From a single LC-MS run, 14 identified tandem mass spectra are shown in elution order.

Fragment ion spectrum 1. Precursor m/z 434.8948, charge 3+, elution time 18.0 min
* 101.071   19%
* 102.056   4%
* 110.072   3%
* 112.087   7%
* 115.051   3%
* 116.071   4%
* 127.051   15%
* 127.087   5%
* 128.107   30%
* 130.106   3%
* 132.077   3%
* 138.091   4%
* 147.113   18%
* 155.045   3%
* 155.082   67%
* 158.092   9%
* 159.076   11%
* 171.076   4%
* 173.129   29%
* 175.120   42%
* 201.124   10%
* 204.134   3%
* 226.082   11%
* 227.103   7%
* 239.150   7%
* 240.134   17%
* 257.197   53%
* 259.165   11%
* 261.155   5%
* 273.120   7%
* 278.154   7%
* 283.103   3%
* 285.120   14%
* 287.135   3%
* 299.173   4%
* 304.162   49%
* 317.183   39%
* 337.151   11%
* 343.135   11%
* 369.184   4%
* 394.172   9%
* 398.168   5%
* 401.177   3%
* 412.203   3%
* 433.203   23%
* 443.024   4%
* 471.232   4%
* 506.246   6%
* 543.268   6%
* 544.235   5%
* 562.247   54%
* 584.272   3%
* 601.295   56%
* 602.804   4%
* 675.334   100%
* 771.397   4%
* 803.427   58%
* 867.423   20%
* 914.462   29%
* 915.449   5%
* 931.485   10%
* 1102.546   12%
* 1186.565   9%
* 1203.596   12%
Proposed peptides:
1. VTGNQKLEEER | 99%
Monoisotopic mass: 1301.6575 Da
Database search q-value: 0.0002
Precursor neutral mass: 1301.663 Da
Interpreted peaks: {"y1": 175.12, "y2": 304.16, "y3": 433.20, "y4": 562.25, "y5": 675.33, "y6": 803.43, "y7": 931.49, "y9": 1102.55, "y10": 1203.60, "b2": 201.12, "y1-17": 158.09, "y2-17": 287.14, "y4-18": 544.24, "y7-17": 914.46, "y9-17(2+)": 543.27, "y10-17": 1186.57, "b3-18": 240.13, "a2": 173.13, "TG internal": 159.08, "TGN internal": 273.12, "TGNQ internal": 401.18, "immonium Q": 101.07, "immonium E": 102.06, "immonium R-17": 112.09}

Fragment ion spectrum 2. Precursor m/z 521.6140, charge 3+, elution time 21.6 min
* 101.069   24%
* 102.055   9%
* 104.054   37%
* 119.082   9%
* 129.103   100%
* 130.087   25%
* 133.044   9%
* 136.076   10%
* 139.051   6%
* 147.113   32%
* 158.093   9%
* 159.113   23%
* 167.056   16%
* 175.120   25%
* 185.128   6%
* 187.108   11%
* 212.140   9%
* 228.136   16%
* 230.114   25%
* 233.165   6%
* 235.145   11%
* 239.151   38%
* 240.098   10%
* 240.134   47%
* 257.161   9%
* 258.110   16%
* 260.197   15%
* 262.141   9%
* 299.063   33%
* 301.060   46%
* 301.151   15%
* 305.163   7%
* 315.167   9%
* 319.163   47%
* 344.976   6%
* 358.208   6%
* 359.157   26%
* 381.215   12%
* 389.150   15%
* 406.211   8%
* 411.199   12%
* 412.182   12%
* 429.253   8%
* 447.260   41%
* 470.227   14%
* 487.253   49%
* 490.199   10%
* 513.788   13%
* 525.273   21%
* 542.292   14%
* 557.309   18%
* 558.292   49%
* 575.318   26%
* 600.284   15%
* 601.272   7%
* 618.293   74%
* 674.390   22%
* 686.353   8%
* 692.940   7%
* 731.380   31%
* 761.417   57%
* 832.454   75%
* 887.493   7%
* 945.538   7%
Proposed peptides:
1. KTQEMIASVQKGDK | 99%
Monoisotopic mass: 1561.8134 Da
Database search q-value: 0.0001
Precursor neutral mass: 1561.820 Da
Interpreted peaks: {"y1": 147.11, "y2": 262.14, "y3": 319.16, "y4": 447.26, "y5": 575.32, "y6": 674.39, "y7": 761.42, "y7(2+)": 381.22, "y8": 832.45, "y9": 945.54, "b3": 358.21, "b4": 487.25, "b5": 618.29, "b6": 731.38, "y1-18": 129.10, "y1-17": 130.09, "y3-18": 301.15, "y4-18": 429.25, "y5-18": 557.31, "y5-17": 558.29, "b2-18": 212.14, "b4-17": 470.23, "b5-18": 600.28, "b5-17": 601.27, "SV-28 internal": 159.11, "IA internal": 185.13, "SV internal": 187.11, "VQ internal": 228.14, "TQ internal": 230.11, "QE-18 internal": 240.10, "QK internal": 257.16, "QE internal": 258.11, "SVQ internal": 315.17, "TQE internal": 359.16, "QEM internal": 389.15, "TQEM internal": 490.20, "immonium E": 102.06, "immonium M": 104.05}

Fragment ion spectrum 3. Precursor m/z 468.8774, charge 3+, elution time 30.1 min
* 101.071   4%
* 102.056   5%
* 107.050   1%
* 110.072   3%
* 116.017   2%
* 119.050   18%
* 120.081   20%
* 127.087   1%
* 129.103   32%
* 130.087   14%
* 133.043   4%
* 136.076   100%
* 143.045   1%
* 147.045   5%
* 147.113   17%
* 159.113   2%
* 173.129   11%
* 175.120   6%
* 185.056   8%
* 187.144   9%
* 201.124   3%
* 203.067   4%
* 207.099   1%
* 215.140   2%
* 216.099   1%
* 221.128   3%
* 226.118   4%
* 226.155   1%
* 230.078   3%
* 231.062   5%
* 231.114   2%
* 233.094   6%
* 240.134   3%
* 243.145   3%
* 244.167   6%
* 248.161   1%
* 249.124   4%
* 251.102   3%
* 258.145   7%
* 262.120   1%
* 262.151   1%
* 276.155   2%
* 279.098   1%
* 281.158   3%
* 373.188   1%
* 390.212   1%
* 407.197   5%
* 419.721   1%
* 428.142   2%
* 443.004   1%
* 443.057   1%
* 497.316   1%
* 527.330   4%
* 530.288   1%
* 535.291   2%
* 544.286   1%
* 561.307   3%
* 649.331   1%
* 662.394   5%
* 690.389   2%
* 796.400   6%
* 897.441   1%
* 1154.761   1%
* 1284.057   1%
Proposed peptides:
1. YDDNTFNKMEK | 99%
Monoisotopic mass: 1403.6027 Da
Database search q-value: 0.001
Precursor neutral mass: 1403.610 Da
Interpreted peaks: {"y1": 147.11, "y2": 276.16, "y3": 407.20, "y4": 535.29, "y5": 649.33, "y6": 796.40, "y7": 897.44, "b2": 279.10, "y1-18": 129.10, "y1-17": 130.09, "y2-18": 258.15, "a2": 251.10, "DD-28 internal": 203.07, "NT internal": 216.10, "TF-28 internal": 221.13, "DN internal": 230.08, "DD internal": 231.06, "TF-18 internal": 231.11, "NK internal": 243.15, "TF internal": 249.12, "FN internal": 262.12, "FNK internal": 390.21, "immonium E": 102.06, "immonium F": 120.08, "immonium Y": 136.08}

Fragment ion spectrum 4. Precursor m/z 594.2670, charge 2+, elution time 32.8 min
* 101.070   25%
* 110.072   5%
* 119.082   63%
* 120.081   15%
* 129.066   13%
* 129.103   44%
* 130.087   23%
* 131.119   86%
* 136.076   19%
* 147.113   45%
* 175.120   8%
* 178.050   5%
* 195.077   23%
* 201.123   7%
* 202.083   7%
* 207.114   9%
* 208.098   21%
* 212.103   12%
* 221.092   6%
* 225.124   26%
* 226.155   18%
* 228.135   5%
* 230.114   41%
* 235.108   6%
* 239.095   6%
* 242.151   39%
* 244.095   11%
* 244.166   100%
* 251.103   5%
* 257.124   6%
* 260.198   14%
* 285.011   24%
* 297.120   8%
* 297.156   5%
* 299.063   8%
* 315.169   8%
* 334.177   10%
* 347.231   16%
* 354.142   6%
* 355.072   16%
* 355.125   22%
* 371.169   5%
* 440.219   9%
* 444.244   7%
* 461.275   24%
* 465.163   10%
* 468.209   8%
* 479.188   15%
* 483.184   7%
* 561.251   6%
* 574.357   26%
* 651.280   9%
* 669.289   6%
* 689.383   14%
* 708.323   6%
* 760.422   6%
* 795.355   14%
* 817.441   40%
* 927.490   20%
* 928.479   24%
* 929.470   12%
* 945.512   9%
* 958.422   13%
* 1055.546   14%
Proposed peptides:
1. TQYSFSDDPK | 99%
Monoisotopic mass: 1186.5142 Da
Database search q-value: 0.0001
Precursor neutral mass: 1186.519 Da
Interpreted peaks: {"y1": 147.11, "y2": 244.17, "y5": 561.25, "y6": 708.32, "y7": 795.36, "y8": 958.42, "b2": 230.11, "y1-18": 129.10, "y1-17": 130.09, "y2-18": 226.16, "b2-18": 212.10, "FSDD internal": 465.16, "immonium Q": 101.07, "immonium F": 120.08, "immonium Y": 136.08}

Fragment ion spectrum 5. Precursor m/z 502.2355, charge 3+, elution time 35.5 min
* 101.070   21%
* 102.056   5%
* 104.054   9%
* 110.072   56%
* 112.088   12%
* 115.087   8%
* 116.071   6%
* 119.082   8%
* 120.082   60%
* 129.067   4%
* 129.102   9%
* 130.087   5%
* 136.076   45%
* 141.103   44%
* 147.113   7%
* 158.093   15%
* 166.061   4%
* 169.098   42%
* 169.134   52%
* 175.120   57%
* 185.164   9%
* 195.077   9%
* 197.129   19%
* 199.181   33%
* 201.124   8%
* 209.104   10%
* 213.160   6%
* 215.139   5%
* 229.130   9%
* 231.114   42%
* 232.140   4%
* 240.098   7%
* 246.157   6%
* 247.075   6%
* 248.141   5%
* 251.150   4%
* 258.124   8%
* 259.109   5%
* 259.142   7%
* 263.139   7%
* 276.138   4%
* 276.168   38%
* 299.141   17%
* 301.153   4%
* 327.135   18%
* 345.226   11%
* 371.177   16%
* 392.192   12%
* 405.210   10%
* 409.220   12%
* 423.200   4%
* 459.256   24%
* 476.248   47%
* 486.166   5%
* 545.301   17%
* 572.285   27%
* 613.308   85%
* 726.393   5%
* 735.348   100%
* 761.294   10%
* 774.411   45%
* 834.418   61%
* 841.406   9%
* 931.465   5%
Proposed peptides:
1. QFQEMDIHAETR | 99%
Monoisotopic mass: 1503.6776 Da
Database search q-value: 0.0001
Precursor neutral mass: 1503.685 Da
Interpreted peaks: {"y1": 175.12, "y2": 276.17, "y3": 405.21, "y4": 476.25, "y5": 613.31, "y6": 726.39, "b2": 276.14, "y1-17": 158.09, "y2-17": 259.14, "b2-18": 258.12, "b2-17": 259.11, "b6-18": 761.29, "a1": 101.07, "a2": 248.14, "immonium E": 102.06, "immonium M": 104.05, "immonium H": 110.07, "immonium R-17": 112.09, "immonium F": 120.08}
Further peaks fit a co-eluting peptide: APVYYYAR, charge 2, m/z 501.76; its peaks: b2 169.10, y2 246.16, y3 409.22, y4 572.29, y5 735.35, y6 834.42, y7 931.47

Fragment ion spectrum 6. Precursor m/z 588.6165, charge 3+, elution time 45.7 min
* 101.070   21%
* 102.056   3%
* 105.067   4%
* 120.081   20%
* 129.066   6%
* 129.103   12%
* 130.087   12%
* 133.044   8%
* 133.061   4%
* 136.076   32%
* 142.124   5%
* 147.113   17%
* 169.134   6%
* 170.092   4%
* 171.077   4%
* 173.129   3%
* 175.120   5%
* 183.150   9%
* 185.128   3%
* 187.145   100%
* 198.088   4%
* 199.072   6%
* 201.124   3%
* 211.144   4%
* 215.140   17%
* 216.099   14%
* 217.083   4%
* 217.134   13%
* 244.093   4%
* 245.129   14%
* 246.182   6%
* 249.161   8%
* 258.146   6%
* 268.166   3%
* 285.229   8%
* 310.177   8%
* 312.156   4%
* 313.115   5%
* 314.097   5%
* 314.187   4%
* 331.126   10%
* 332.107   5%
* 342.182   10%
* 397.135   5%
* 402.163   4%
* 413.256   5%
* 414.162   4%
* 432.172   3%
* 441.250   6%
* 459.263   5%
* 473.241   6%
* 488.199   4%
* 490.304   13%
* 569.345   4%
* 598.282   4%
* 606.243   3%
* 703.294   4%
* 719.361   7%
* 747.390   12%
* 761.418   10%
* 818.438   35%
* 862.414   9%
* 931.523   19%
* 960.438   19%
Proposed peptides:
1. TNDTLAASQDC[Carbamidomethyl]PPFVK | 99%
Monoisotopic mass: 1762.8196 Da
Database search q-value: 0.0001
Precursor neutral mass: 1762.828 Da
Interpreted peaks: {"y1": 147.11, "y2": 246.18, "y4": 490.30, "y6": 747.39, "y7": 862.41, "b2": 216.10, "b3": 331.13, "b4": 432.17, "y1-18": 129.10, "y1-17": 130.09, "b2-18": 198.09, "b2-17": 199.07, "b3-18": 313.12, "b3-17": 314.10, "b4-18": 414.16, "b6-18": 598.28, "PPF internal": 342.18, "ASQD internal": 402.16, "PPFV internal": 441.25, "immonium Q": 101.07, "immonium F": 120.08, "immonium C(cam)": 133.04}

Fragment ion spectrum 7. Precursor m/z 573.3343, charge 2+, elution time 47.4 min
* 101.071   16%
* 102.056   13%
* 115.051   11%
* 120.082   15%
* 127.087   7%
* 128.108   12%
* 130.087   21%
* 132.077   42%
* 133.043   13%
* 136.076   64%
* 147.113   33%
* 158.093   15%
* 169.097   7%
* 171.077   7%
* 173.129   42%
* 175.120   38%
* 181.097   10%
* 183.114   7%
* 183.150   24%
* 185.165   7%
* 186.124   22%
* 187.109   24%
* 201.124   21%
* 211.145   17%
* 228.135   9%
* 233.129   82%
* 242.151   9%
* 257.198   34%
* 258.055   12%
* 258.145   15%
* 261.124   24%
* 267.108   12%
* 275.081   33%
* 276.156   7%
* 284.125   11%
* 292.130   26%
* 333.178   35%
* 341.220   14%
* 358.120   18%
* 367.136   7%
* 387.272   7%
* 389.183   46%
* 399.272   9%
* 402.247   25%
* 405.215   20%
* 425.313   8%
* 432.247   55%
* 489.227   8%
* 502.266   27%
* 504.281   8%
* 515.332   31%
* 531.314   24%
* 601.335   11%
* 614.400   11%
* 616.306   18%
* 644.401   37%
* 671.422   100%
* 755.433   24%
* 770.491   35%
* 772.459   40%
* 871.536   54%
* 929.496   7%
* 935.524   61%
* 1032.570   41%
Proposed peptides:
1. IPYQLVVGEK | 99%
Monoisotopic mass: 1144.6492 Da
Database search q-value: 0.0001
Precursor neutral mass: 1144.654 Da
Interpreted peaks: {"y1": 147.11, "y2": 276.16, "y3": 333.18, "y4": 432.25, "y5": 531.31, "y6": 644.40, "y7": 772.46, "y8": 935.52, "y9": 1032.57, "b2": 211.15, "b4": 502.27, "y1-17": 130.09, "y2-18": 258.15, "y7-17": 755.43, "a2": 183.15, "QLV internal": 341.22, "PYQ internal": 389.18, "YQL internal": 405.22, "YQLV internal": 504.28, "PYQLV internal": 601.34, "immonium Q": 101.07, "immonium E": 102.06, "immonium Y": 136.08}
Further peaks fit a co-eluting peptide: NC[Carbamidomethyl]TVGVIGLGR, charge 2, m/z 573.31; its peaks: y1 175.12, b2 275.08, y4 402.25, y5 515.33, y6 614.40, y7 671.42, y8 770.49, y9 871.54

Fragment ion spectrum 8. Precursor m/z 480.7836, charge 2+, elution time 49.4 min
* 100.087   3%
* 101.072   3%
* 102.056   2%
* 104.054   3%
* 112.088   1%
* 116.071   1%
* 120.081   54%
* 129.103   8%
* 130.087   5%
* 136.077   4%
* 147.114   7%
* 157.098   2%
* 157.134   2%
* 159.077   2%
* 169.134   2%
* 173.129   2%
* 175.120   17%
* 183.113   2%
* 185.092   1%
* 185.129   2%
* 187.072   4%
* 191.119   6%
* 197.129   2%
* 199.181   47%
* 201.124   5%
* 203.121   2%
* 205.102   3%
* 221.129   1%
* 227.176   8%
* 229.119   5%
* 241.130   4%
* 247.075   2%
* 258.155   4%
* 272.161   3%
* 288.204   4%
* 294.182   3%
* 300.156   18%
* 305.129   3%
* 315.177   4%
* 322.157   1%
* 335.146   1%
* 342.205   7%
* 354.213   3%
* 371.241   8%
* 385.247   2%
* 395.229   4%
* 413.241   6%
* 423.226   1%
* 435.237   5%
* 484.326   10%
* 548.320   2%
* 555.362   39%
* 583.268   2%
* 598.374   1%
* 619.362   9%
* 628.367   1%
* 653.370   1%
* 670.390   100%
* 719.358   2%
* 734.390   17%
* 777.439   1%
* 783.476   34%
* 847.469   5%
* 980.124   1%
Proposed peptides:
1. ILDALIM[Oxidation]R | 99%
Monoisotopic mass: 959.5474 Da
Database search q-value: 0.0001
Precursor neutral mass: 959.553 Da
Interpreted peaks: {"y1": 175.12, "y2": 322.16, "y3": 435.24, "y4": 548.32, "y5": 619.36, "y6": 734.39, "y7": 847.47, "b2": 227.18, "b3": 342.21, "b4": 413.24, "y2-64": 258.16, "y2-17": 305.13, "y3-64": 371.24, "y4-64": 484.33, "y5-64": 555.36, "y6-64": 670.39, "y7-64": 783.48, "b4-18": 395.23, "a2": 199.18, "a4": 385.25, "LDA internal": 300.16, "immonium M": 104.05, "immonium R-17": 112.09}

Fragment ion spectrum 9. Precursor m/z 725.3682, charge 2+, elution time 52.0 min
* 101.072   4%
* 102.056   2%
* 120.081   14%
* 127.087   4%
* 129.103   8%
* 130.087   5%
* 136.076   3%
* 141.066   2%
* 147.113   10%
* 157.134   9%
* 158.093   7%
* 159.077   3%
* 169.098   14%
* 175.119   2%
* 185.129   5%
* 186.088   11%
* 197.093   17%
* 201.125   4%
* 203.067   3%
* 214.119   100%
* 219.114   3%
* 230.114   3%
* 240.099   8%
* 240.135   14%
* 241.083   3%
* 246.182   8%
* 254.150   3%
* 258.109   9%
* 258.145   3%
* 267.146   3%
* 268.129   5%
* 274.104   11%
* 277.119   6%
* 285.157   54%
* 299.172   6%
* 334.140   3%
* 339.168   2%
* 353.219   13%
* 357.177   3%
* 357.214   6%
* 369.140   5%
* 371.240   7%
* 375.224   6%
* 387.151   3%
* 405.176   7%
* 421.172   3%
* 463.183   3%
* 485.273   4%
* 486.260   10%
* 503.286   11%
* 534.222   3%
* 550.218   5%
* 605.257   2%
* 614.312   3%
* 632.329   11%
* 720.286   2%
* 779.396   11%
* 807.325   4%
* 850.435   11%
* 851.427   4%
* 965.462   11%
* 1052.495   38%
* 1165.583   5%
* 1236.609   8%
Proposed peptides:
1. VNALSDAFEQEVK | 99%
Monoisotopic mass: 1448.7147 Da
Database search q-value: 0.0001
Precursor neutral mass: 1448.722 Da
Interpreted peaks: {"y1": 147.11, "y2": 246.18, "y3": 375.22, "y4": 503.29, "y5": 632.33, "y6": 779.40, "y7": 850.44, "y8": 965.46, "y9": 1052.50, "y10": 1165.58, "y11": 1236.61, "b2": 214.12, "b3": 285.16, "b5": 485.27, "y1-18": 129.10, "y1-17": 130.09, "y3-18": 357.21, "y4-17": 486.26, "y5-18": 614.31, "b2-17": 197.09, "b3-18": 267.15, "b3-17": 268.13, "AL-28 internal": 157.13, "NA-28 internal": 158.09, "AL internal": 185.13, "NA internal": 186.09, "LS internal": 201.13, "SD internal": 203.07, "AF internal": 219.11, "EQ-28 internal": 230.11, "EQ-18 internal": 240.10, "EQ internal": 258.11, "SDA internal": 274.10, "FE internal": 277.12, "NAL internal": 299.17, "DAF internal": 334.14, "QEV-18 internal": 339.17, "QEV internal": 357.18, "EQE-18 internal": 369.14, "EQE internal": 387.15, "FEQ internal": 405.18, "SDAF internal": 421.17, "DAFE internal": 463.18, "FEQE internal": 534.22, "immonium Q": 101.07, "immonium E": 102.06, "immonium F": 120.08}

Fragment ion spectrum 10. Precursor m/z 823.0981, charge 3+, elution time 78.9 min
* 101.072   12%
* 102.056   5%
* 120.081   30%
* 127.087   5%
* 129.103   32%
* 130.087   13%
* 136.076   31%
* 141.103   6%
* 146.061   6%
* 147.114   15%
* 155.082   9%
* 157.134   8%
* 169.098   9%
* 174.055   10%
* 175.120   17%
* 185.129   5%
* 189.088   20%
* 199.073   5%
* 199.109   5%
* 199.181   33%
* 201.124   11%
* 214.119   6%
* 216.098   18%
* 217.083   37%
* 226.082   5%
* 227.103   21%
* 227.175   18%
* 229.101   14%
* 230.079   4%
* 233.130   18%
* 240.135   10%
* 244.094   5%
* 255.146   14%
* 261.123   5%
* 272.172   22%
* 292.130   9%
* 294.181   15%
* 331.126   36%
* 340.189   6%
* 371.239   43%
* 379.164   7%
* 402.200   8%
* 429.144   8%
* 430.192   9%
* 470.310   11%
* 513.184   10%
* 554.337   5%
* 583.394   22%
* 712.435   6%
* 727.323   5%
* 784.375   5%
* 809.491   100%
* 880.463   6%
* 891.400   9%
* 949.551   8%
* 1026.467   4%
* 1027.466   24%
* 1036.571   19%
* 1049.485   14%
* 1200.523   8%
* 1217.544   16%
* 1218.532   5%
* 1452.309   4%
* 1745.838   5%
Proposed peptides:
1. IIFSQYQVGPYASGM[Oxidation]PEIVVPR | 90%
Monoisotopic mass: 2466.2617 Da
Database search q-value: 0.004
Precursor neutral mass: 2466.272 Da
Interpreted peaks: {"y1": 175.12, "y2": 272.17, "y3": 371.24, "y4": 470.31, "y5": 583.39, "y6": 712.44, "y7": 809.49, "b2": 227.18, "b7": 880.46, "y2-17": 255.15, "y9-64": 949.55, "a2": 199.18, "ASG internal": 216.10, "PEI internal": 340.19, "SQY internal": 379.16, "immonium Q": 101.07, "immonium E": 102.06, "immonium F": 120.08, "immonium Y": 136.08}

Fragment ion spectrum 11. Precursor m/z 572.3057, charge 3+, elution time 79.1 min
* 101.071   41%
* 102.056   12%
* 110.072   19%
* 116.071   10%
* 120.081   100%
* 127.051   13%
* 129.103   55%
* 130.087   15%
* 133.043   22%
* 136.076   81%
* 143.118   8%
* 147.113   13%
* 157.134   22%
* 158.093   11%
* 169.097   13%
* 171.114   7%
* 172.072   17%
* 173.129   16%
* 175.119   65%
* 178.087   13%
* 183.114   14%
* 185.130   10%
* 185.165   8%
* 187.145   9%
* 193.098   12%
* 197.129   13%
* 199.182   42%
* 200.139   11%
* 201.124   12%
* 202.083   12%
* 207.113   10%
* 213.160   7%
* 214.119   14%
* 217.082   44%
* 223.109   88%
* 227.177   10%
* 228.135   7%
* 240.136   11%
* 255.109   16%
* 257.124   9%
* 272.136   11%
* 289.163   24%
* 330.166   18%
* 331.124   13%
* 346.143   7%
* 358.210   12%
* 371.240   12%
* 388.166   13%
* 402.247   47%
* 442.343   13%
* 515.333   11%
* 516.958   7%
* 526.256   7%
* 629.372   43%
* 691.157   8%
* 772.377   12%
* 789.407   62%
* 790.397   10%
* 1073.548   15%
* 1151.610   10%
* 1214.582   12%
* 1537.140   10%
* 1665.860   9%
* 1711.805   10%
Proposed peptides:
1. VNSELVGNLC[Carbamidomethyl]NLINR | 99%
Monoisotopic mass: 1713.8832 Da
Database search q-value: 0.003
Precursor neutral mass: 1713.895 Da
Interpreted peaks: {"y1": 175.12, "y2": 289.16, "y3": 402.25, "y4": 515.33, "y5": 629.37, "y6": 789.41, "y9": 1073.55, "b2": 214.12, "y1-17": 158.09, "y2-17": 272.14, "y6-17": 772.38, "b5-17": 526.26, "SEL internal": 330.17, "NSE internal": 331.12, "NLC[Carbamidomethyl] internal": 388.17, "immonium E": 102.06, "immonium C(cam)": 133.04}

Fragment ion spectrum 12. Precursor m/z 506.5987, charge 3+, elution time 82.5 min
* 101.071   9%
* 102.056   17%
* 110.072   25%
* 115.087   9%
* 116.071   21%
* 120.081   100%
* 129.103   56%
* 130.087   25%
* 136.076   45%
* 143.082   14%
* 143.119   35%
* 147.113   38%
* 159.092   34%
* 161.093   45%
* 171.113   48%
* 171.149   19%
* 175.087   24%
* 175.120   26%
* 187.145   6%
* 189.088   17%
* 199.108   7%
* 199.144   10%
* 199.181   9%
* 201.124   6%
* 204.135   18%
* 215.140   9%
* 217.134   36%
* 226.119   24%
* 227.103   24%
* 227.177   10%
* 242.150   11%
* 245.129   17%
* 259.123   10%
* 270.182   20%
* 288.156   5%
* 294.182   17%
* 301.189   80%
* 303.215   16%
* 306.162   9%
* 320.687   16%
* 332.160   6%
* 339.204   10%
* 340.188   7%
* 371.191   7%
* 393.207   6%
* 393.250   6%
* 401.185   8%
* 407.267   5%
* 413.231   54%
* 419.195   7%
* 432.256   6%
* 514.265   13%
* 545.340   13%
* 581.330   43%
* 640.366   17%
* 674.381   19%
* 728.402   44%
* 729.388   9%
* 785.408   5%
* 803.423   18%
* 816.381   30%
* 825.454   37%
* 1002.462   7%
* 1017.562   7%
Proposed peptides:
1. VAVVFWSGTGHTEK | 90%
Monoisotopic mass: 1516.7674 Da
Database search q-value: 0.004
Precursor neutral mass: 1516.774 Da
Interpreted peaks: {"y1": 147.11, "y4": 514.27, "y8": 816.38, "y9": 1002.46, "b2": 171.11, "b3": 270.18, "y1-18": 129.10, "y1-17": 130.09, "a2": 143.12, "immonium E": 102.06, "immonium H": 110.07, "immonium F": 120.08, "immonium W": 159.09}
Further peaks fit a co-eluting peptide: YPQLTLEELEKR, charge 3, m/z 506.95; its peaks: y1 175.12, y2 303.22, y3 432.26, y4 545.34, y5 674.38, y6 803.42, y8 1017.56

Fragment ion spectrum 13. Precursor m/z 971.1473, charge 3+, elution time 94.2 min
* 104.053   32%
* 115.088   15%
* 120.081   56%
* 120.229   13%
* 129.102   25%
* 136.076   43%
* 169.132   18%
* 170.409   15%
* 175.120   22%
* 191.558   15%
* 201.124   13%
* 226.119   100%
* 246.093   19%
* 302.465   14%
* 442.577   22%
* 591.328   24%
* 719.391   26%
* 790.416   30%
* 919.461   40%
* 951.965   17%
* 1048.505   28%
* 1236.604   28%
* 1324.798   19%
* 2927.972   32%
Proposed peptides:
1. MNPQVSTFDKLVDSLSTEEAQTMLAR | 90%
Monoisotopic mass: 2910.4103 Da
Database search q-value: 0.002
Precursor neutral mass: 2910.420 Da
Interpreted peaks: {"y1": 175.12, "y5": 591.33, "y6": 719.39, "y7": 790.42, "y8": 919.46, "y9": 1048.51, "y11": 1236.60, "b2": 246.09, "SL internal": 201.12, "PQ internal": 226.12, "immonium M": 104.05, "immonium F": 120.08}

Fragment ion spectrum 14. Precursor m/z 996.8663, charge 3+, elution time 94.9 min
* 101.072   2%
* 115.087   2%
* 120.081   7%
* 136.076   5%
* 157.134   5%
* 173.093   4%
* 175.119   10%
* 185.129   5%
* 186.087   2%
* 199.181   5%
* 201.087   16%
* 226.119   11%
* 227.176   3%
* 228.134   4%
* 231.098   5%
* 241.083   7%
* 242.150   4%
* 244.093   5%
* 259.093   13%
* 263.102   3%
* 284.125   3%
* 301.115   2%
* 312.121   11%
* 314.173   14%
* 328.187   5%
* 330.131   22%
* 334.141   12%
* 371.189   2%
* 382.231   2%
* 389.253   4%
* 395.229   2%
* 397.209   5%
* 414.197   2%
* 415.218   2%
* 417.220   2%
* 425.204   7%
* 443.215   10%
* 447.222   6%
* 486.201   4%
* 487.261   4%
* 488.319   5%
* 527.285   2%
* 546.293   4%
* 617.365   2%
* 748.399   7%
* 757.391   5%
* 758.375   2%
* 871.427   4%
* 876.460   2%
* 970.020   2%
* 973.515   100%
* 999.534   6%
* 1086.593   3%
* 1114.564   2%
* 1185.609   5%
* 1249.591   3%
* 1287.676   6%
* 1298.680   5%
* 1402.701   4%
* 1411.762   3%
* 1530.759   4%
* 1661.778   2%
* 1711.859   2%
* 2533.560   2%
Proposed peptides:
1. AELLGLGQSLIYSIQDSNIPQMEVTLR | 99%
Monoisotopic mass: 2987.5638 Da
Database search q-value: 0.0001
Precursor neutral mass: 2987.577 Da
Interpreted peaks: {"y1": 175.12, "y3": 389.25, "y4": 488.32, "y5": 617.37, "y6": 748.40, "y7": 876.46, "y8": 973.52, "y8(2+)": 487.26, "y9": 1086.59, "y11": 1287.68, "y12": 1402.70, "y13": 1530.76, "b2": 201.09, "b3": 314.17, "a2": 173.09, "GQ internal": 186.09, "LL-28 internal": 199.18, "PQ internal": 226.12, "LL internal": 227.18, "NI internal": 228.13, "IQ internal": 242.15, "QD internal": 244.09, "PQME internal": 486.20, "immonium Q": 101.07, "immonium Y": 136.08}

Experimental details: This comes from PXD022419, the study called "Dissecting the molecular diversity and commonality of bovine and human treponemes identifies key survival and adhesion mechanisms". Recorded for this sample: organism: Treponema sp. T19; material: cell pellet. Cleavage enzyme: trypsin. For these measurements the instrument was Q Exactive.